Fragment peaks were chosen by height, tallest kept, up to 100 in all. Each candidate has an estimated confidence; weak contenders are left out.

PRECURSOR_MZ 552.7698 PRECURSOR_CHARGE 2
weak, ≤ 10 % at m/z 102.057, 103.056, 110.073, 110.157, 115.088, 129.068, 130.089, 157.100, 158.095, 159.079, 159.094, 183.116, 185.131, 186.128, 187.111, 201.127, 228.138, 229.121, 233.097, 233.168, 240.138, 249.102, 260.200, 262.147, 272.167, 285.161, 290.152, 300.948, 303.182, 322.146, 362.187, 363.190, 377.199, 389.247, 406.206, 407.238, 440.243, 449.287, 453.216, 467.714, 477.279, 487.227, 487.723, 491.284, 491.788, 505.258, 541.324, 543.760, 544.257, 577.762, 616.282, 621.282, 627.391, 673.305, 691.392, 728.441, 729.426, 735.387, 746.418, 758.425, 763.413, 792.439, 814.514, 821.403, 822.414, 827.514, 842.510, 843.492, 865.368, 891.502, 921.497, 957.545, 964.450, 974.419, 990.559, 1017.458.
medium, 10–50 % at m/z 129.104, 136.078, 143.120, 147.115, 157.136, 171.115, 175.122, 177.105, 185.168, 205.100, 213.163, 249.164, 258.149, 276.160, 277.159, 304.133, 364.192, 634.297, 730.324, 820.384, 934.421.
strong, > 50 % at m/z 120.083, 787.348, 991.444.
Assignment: IGFGGGYYDR
Assignment confidence: 0.99
Modified residues: none
Calculated monoisotopic mass: 1103.5036 Da
Cleavages seen: 9 of 9
Precursor neutral mass: 1103.525 Da
Explained peaks:
ion	m/z
imm F	120.083
imm Y	136.078
a2+	143.120
y1-NH3+	158.095
b2+	171.115
y1+	175.122
internal GF-CO	177.105
internal GF	205.100
y2+	290.152
y3+	453.216
y8++	467.714
prec-H2O++	543.760
prec-NH3++	544.257
y4+	616.282
y5+	673.305
y6+	730.324
y7+	787.348
y8+	934.421
y9-NH3+	974.419
y9+	991.444

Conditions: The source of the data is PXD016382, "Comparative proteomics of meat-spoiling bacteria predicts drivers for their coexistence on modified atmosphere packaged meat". Experimental condition: material: bacterial cells; medium: meat simulation medium; time: exponential growth phase. Proteins were digested with trypsin. Instrument: Q Exactive HF-X (fragmentation by HCD).